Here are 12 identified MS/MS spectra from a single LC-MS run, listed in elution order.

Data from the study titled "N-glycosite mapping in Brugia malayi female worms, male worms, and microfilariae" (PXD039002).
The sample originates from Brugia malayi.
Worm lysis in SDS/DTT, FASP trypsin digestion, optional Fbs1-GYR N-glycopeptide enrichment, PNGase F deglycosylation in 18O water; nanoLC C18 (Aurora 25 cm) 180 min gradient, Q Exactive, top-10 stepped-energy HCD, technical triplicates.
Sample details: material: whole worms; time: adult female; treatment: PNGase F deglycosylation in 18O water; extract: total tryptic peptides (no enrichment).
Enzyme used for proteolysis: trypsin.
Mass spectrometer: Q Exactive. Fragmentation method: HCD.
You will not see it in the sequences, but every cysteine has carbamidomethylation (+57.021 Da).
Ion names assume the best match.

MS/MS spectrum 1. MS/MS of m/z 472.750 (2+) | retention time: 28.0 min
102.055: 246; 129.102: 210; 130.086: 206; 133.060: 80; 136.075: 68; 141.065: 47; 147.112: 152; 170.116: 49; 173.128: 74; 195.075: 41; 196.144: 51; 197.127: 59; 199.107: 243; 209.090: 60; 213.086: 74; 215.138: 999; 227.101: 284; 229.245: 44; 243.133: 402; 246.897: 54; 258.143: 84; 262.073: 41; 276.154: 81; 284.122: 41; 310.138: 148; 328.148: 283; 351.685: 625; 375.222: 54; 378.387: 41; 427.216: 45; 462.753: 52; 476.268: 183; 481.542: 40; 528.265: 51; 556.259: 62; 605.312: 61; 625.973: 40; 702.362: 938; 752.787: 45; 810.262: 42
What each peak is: 147.112 -> y1 +K; 276.154 -> y2 +E; 375.222 -> y3 +V; 476.268 -> y4 +T; 605.312 -> y5 +E; 702.362 -> y6 +P; 351.685 -> y6++; 243.133 -> b2 +IE; 129.102 -> y1-H2O; 130.086 -> y1-NH3; 258.143 -> y2-H2O; 215.138 -> a2; 199.107 -> internal-EP-CO; 209.090 -> internal-EP-H2O; 227.101 -> internal-EP; 310.138 -> internal-PET-H2O; 328.148 -> internal-PET; 427.216 -> internal-PETV; 556.259 -> internal-PETVE; 102.055 -> imm E
Putative peptide: IEPETVEK (confidence 0.99)
Monoisotopic mass: 943.4862 Da; From protein: BMA-ISW-1 (Bma-isw-1, A0A1P6BZC0); Location: 31-38

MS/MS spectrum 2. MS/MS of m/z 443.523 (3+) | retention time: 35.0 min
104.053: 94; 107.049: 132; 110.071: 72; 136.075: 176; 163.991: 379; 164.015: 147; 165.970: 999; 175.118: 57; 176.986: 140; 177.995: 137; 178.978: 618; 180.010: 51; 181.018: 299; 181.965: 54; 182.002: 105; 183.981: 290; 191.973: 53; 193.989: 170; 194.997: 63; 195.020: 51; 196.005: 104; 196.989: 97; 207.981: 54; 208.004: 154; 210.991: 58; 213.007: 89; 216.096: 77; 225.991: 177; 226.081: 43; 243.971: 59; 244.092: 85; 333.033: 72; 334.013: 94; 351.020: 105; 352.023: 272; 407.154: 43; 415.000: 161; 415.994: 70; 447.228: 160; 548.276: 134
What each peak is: 175.118 -> y1 +R; 447.228 -> y4 +SAN; 548.276 -> y5 +T; 244.092 -> b2 +NE; 407.154 -> b3 +Y; 226.081 -> b2-H2O; 216.096 -> a2; 104.053 -> imm M; 136.075 -> imm Y
Putative peptide: NEYDQMTSANR (confidence 0.90)
Monoisotopic mass: 1327.5463 Da

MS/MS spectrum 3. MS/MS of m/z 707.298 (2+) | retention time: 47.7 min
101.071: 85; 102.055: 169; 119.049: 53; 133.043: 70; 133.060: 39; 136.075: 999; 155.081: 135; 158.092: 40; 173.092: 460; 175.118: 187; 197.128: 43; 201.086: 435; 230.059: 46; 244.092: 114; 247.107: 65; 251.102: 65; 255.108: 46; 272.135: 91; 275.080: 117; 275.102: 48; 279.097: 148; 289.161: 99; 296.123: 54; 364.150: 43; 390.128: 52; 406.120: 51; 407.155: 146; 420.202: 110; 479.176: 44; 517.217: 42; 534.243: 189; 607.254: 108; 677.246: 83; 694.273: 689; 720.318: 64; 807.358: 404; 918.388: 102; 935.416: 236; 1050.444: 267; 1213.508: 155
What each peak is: 175.118 -> y1 +R; 289.161 -> y2 +N; 420.202 -> y3 +M; 534.243 -> y4 +N; 694.273 -> y5 +C; 807.358 -> y6 +I; 935.416 -> y7 +Q; 1050.444 -> y8 +D; 1213.508 -> y9 +Y; 607.254 -> y9++; 201.086 -> b2 +AE; 364.150 -> b3 +Y; 479.176 -> b4 +D; 720.318 -> b6 +QI; 158.092 -> y1-NH3; 272.135 -> y2-NH3; 517.217 -> y4-NH3; 677.246 -> y5-NH3; 918.388 -> y7-NH3; 173.092 -> a2; 244.092 -> internal-DQ; 251.102 -> internal-YD-CO; 275.080 -> internal-CN; 279.097 -> internal-YD; 406.120 -> internal-CNM; 407.155 -> internal-YDQ; 101.071 -> imm Q; 102.055 -> imm E; 133.043 -> imm C(cam); 136.075 -> imm Y
Putative peptide: AEYDQICNMNR (confidence 0.99)
Monoisotopic mass: 1412.5813 Da; From protein: Uncharacterized protein (Bm12386, A0A4E9F1V6); Location: 1009-1019

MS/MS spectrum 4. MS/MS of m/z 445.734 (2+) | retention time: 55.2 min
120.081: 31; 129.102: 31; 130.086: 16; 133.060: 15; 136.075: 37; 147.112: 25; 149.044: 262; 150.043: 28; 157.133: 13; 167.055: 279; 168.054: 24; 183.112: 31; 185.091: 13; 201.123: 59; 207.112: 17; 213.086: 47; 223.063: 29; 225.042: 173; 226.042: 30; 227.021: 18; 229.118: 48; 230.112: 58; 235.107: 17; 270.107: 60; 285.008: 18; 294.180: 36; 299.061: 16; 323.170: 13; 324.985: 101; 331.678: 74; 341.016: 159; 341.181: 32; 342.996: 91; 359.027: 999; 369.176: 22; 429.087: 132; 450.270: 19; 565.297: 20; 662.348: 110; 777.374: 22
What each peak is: 147.112 -> y1 +K; 294.180 -> y2 +F; 450.270 -> y4 +GV; 565.297 -> y5 +D; 662.348 -> y6 +P; 331.678 -> y6++; 777.374 -> y7 +D; 229.118 -> b2 +ID; 129.102 -> y1-H2O; 130.086 -> y1-NH3; 201.123 -> a2; 120.081 -> imm F
Putative peptide: IDPDGVFK (confidence 0.90)
Monoisotopic mass: 889.4545 Da; From protein: Sex-regulated protein janus-B (bma-phip-1.2, A0A0H5SAA7); Location: 11-18

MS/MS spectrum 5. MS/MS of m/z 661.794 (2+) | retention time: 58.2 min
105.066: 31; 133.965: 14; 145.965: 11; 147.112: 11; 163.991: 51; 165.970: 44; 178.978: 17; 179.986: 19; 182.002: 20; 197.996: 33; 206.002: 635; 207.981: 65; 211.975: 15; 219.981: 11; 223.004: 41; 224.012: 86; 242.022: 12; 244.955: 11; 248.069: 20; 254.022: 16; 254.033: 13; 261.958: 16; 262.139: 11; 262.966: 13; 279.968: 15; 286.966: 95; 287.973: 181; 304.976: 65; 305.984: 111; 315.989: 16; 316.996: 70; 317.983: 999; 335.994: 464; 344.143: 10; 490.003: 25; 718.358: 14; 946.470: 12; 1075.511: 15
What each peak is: 147.112 -> y1 +K; 262.139 -> y2 +D; 718.358 -> y6; 946.470 -> y8 +EV; 1075.511 -> y9 +E; 248.069 -> b2 +SC
Putative peptide: SCEEVIDDLDK (confidence 0.90)
Monoisotopic mass: 1321.5708 Da

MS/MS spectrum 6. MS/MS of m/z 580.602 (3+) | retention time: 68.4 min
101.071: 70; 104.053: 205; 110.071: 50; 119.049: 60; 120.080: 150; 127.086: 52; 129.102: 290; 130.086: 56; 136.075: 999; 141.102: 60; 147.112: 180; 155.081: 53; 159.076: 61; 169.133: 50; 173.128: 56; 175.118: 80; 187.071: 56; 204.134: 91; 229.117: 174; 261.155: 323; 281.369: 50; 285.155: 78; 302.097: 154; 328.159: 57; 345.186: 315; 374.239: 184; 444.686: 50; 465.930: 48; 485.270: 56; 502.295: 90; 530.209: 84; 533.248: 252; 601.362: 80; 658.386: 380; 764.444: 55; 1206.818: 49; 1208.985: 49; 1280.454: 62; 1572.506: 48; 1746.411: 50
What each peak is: 147.112 -> y1 +K; 204.134 -> y2 +G; 261.155 -> y3 +G; 374.239 -> y4 +L; 502.295 -> y5 +Q; 601.362 -> y6 +V; 658.386 -> y7 +G; 229.117 -> b2 +LD; 530.209 -> b5 +ADD; 129.102 -> y1-H2O; 130.086 -> y1-NH3; 485.270 -> y5-NH3; 159.076 -> internal-DA-CO; 187.071 -> internal-DA; 285.155 -> internal-GVQ; 302.097 -> internal-DAD; 101.071 -> imm Q; 104.053 -> imm M; 136.075 -> imm Y
Putative peptide: LDADDMSGNYGVQLGGK (confidence 0.99)
Monoisotopic mass: 1738.7832 Da; From protein: Small ribosomal subunit protein RACK1 (bma-rack-1, A0A0K0IYK9); Location: 45-61

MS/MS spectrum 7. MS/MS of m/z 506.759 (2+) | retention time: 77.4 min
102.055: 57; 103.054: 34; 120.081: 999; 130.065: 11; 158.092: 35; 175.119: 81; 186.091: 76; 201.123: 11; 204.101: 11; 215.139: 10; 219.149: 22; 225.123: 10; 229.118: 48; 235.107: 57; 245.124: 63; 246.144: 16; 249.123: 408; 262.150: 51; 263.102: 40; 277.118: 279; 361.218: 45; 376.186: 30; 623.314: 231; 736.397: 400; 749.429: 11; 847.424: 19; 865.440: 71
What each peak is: 175.119 -> y1 +R; 262.150 -> y2 +S; 361.218 -> y3 +V; 623.314 -> y5 +DF; 736.397 -> y6 +I; 865.440 -> y7 +E; 277.118 -> b2 +FE; 158.092 -> y1-NH3; 245.124 -> y2-NH3; 847.424 -> y7-H2O; 249.123 -> a2; 201.123 -> internal-ID-CO; 229.118 -> internal-ID; 235.107 -> internal-DF-CO; 263.102 -> internal-DF; 376.186 -> internal-IDF; 102.055 -> imm E; 120.081 -> imm F
Putative peptide: FEIDFVSR (confidence 0.99)
Monoisotopic mass: 1011.5025 Da

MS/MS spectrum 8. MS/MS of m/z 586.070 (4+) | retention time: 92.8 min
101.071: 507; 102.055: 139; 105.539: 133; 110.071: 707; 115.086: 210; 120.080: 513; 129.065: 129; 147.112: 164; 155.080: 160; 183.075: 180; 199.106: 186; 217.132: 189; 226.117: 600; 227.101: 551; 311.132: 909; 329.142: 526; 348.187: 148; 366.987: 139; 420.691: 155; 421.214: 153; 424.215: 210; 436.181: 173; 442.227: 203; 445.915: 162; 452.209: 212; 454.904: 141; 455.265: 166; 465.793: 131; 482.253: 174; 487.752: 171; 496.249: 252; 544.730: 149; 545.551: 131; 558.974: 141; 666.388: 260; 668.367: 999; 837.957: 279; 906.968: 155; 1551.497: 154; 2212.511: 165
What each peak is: 147.112 -> y1 +K; 666.388 -> y6; 668.367 -> y13++; 445.915 -> y13+++; 837.957 -> y16++ +PEI; 558.974 -> y16+++; 329.142 -> b3 +EAQ; 442.227 -> b4 +L; 183.075 -> b2-H2O; 311.132 -> b3-H2O; 424.215 -> b4-H2O; 102.055 -> a1; 129.065 -> internal-GA; 199.106 -> internal-PE-CO; 226.117 -> internal-PQ; 227.101 -> internal-PE; 348.187 -> internal-FLS; 421.214 -> internal-PSHV; 452.209 -> internal-PQPE; 455.265 -> internal-IPPF; 101.071 -> imm Q; 110.071 -> imm H; 120.080 -> imm F
Putative peptide: EAQLPQPEIPPFLSGAPSHVVK (confidence 0.90)
Monoisotopic mass: 2340.2478 Da

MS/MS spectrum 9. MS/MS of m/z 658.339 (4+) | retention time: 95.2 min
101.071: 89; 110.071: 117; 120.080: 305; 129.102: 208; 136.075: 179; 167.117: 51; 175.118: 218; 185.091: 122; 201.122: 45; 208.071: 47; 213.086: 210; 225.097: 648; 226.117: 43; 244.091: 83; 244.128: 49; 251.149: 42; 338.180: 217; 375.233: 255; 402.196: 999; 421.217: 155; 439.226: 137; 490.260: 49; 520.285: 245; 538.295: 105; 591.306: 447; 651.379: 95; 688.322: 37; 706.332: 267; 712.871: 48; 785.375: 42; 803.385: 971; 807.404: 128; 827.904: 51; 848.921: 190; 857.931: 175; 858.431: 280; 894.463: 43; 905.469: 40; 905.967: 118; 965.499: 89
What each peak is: 175.118 -> y1 +R; 375.233 -> y3 +SL; 490.260 -> y4 +D; 591.306 -> y5 +T; 706.332 -> y6 +D; 803.385 -> y7 +P; 402.196 -> y7++; 225.097 -> b2 +SH; 338.180 -> b3 +L; 439.226 -> b4 +T; 538.295 -> b5 +V; 651.379 -> b6 +L; 894.463 -> b8 +QD; 965.499 -> b9 +A; 807.404 -> b14++; 857.931 -> b15++ +T; 688.322 -> y6-H2O; 785.375 -> y7-H2O; 421.217 -> b4-H2O; 520.285 -> b5-H2O; 848.921 -> b15-H2O++; 905.469 -> b16-H2O++; 905.967 -> b16-NH3++; 185.091 -> internal-PD-CO; 201.122 -> internal-TV; 213.086 -> internal-PD; 244.091 -> internal-QD; 244.128 -> internal-DK; 251.149 -> internal-HL; 101.071 -> imm Q; 110.071 -> imm H; 136.075 -> imm Y; 858.431 -> b15++ isotope
Putative peptide: SHLTVLQDAYDKLETIPDTDSLR (confidence 0.99)
Monoisotopic mass: 2629.3235 Da

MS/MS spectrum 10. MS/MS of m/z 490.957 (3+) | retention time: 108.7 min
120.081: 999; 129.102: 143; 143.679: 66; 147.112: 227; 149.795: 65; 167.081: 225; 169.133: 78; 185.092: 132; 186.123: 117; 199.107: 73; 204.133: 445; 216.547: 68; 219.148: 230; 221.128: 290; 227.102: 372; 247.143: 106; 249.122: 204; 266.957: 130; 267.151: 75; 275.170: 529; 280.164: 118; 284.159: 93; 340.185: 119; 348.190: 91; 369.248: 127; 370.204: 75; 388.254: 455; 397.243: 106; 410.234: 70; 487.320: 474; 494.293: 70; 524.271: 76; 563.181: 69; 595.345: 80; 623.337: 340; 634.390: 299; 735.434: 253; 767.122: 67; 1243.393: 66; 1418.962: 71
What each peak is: 147.112 -> y1 +K; 204.133 -> y2 +G; 275.170 -> y3 +A; 388.254 -> y4 +I; 487.320 -> y5 +V; 634.390 -> y6 +F; 735.434 -> y7 +T; 284.159 -> b3 +VPS; 397.243 -> b4 +L; 494.293 -> b5 +P; 623.337 -> b6 +E; 129.102 -> y1-H2O; 186.123 -> y2-H2O; 169.133 -> a2; 369.248 -> a4; 595.345 -> a6; 167.081 -> internal-PS-H2O; 185.092 -> internal-PS; 199.107 -> internal-PE-CO; 219.148 -> internal-FV-CO; 221.128 -> internal-TF-CO; 227.102 -> internal-PE; 247.143 -> internal-FV; 249.122 -> internal-TF; 340.185 -> internal-LPE; 348.190 -> internal-TFV; 524.271 -> internal-PSLPE; 120.081 -> imm F
Putative peptide: VPSLPEITFVIAGK (confidence 0.99)
Monoisotopic mass: 1469.8494 Da

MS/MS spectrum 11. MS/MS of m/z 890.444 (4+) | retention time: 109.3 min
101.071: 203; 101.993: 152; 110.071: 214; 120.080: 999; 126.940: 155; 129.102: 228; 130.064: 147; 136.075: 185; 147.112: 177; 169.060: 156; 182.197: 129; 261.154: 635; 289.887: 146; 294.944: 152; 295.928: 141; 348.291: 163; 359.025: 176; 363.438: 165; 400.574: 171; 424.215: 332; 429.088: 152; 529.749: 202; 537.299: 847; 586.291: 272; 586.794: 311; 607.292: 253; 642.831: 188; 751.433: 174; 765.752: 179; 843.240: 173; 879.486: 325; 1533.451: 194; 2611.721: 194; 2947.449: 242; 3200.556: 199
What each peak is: 147.112 -> y1 +K; 261.154 -> y2 +N; 424.215 -> y3 +Y; 537.299 -> y4 +L; 751.433 -> y6 +TI; 879.486 -> y7 +Q; 607.292 -> b7; 529.749 -> b11++; 586.291 -> b12++ +L; 642.831 -> b13++ +I; 129.102 -> y1-H2O; 169.060 -> b2-NH3; 101.071 -> imm Q; 110.071 -> imm H; 120.080 -> imm F; 136.075 -> imm Y; 586.794 -> b12++ isotope
Putative peptide: GQGGVHAPPEQLIFESEESFGVGNNVQTILYNK (confidence 0.90)
Monoisotopic mass: 3557.7427 Da; From protein: Bm3908 (Bm3908, A0A0H5SA23); Location: 524-556

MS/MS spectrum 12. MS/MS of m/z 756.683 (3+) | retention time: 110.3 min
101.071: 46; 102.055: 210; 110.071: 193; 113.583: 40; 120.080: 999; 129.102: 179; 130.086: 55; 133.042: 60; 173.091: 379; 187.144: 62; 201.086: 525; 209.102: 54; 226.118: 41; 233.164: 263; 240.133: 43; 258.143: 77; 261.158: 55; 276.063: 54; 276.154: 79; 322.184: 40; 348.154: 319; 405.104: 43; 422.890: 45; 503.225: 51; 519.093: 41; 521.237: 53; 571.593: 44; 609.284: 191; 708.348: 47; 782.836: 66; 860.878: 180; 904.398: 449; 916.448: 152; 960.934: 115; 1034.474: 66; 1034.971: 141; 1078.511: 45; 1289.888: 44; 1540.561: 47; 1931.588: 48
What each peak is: 276.154 -> y2 +EK; 609.284 -> y5 +FGE; 708.348 -> y6 +V; 916.448 -> y8 +AH; 782.836 -> y13++; 860.878 -> y15++ +GV; 904.398 -> y16++ +S; 960.934 -> y17++ +L; 1034.474 -> y18++ +F; 201.086 -> b2 +AE; 348.154 -> b3 +F; 129.102 -> y1-H2O; 130.086 -> y1-NH3; 258.143 -> y2-H2O; 173.091 -> a2; 209.102 -> internal-AH; 233.164 -> internal-FL-CO; 261.158 -> internal-FL; 276.063 -> internal-CD; 322.184 -> internal-IAH; 405.104 -> internal-CDE; 102.055 -> imm E; 110.071 -> imm H; 120.080 -> imm F; 133.042 -> imm C(cam); 1034.971 -> y18++ isotope
Putative peptide: AEFLSGVCDEMIAHVFGEEK (confidence 0.90)
Monoisotopic mass: 2267.0239 Da; From protein: Polyprotein allergen nematode domain-containing protein (Bma-npa-1, A0A4E9FPK7); Location: 3050-3069